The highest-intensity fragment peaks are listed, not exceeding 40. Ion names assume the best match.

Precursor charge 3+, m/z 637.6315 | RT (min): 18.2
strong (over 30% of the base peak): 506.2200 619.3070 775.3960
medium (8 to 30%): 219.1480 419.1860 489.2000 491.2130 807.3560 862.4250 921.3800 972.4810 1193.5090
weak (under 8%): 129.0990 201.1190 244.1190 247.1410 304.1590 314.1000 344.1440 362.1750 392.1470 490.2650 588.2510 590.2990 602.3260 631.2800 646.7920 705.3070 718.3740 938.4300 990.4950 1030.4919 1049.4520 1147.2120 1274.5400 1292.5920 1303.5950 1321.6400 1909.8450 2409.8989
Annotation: 619.31 = y5 | 506.22 = y4 | 775.40 = y7 | 862.43 = y8 | 491.21 = b4 | 489.20 = y4-NH3 | 219.15 = a2 | 1193.51 = b11 | 972.48 = y9-H2O | 921.38 = b8 | 419.19 = y3 | 247.14 = b2 | 590.30 = b5 | 392.15 = int FDE | 705.31 = b6 | 1292.59 = b12 | 1274.54 = b12-H2O | 990.50 = y9 | 344.14 = int DEV | 304.16 = y2 | 718.37 = y6 | 1303.60 = y12-H2O | 362.18 = b3 | 1049.45 = b9
Possible sequences:
#1 VFDEVDTDQSGVLSDRE, 0.99
PTMs: none; Monoisotopic mass: 1909.8541 Da; Precursor error: +9.7 ppm; Bond coverage: 13 of 16; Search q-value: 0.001; Precursor neutral mass: 1909.873 Da

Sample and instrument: Sample species: Homo sapiens. Enzyme field: none; sample not digested. For these measurements the instrument was TripleTOF 5600.